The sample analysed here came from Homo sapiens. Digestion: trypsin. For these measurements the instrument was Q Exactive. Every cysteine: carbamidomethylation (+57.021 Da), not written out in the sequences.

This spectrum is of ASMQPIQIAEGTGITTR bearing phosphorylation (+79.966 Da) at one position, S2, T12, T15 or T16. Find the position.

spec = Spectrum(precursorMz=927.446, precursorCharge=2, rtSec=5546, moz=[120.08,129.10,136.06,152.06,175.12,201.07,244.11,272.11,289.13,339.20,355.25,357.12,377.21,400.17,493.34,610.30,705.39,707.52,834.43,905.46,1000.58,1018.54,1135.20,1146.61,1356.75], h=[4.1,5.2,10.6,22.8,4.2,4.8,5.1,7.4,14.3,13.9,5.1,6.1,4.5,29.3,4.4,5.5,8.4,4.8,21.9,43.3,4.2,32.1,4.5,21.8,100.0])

Modification at S2 explains y9 at 905.46, y10 at 1018.54 and y13 at 1356.75; modification at T12 does not. The signal assigned to y9 at 905.46, y10 at 1018.54 and y13 at 1356.75 is compatible with S2 and not with T15. The ion evidence from y9 at 905.46, y10 at 1018.54 and y13 at 1356.75 matches a modified S2 and not a modification on T16. Modification site S2, peptide AS[Phospho]MQPIQIAEGTGITTR.

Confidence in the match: 99%
Annotated peaks:
1356.75: y13
905.46: y9
1018.54: y10
400.17: b4-H3PO4
834.43: y8
1146.61: y11
339.20: internal QPI
705.39: y7
272.11: b3-H3PO4
610.30: b6-H3PO4
377.21: y3
175.12: y1